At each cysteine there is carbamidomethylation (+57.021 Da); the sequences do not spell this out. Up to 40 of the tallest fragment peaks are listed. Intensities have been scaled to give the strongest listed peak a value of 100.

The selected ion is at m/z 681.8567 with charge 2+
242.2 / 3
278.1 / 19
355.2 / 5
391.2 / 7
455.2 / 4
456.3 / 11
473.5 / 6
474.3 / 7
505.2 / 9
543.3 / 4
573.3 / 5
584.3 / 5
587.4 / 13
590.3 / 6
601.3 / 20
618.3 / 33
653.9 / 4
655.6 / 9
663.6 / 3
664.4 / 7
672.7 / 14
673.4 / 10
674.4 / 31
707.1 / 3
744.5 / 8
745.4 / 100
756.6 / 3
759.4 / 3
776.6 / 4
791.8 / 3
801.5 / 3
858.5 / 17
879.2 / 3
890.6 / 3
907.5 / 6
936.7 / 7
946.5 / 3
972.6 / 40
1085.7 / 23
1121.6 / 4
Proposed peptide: YNINIASMTLGR(+10) [99%]
Mods: a heavy SILAC label on R12
Theoretical neutral mass: 1361.7001 Da
Precursor error: -0.9 ppm
Bond coverage: 9 of 11
From protein: D-3-phosphoglycerate dehydrogenase (serA, A0A0H3KDB7)
Position in protein: 480-491
Observed mass: 1361.699 Da
Order taken from the database: Y1-N2, G11-R12
Interpreted peaks: {"242.2": "y2", "355.2": "y3", "456.3": "y4", "587.4": "y5", "674.4": "y6", "745.4": "y7", "858.5": "y8", "972.6": "y9", "1085.7": "y10", "543.3": "y10²⁺", "278.1": "b2", "391.2": "b3", "505.2": "b4", "618.3": "b5", "907.5": "b8", "1121.6": "b10", "601.3": "b5-NH3", "759.4": "b7-NH3", "590.3": "a5", "672.7": "precursor-H2O²⁺"}

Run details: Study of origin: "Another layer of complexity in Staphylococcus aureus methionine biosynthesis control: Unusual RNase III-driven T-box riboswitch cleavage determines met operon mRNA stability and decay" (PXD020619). Sample from Staphylococcus aureus subsp. aureus str. Newman. Digest: trypsin. Expect fragment mass errors of up to 0.5 m/z.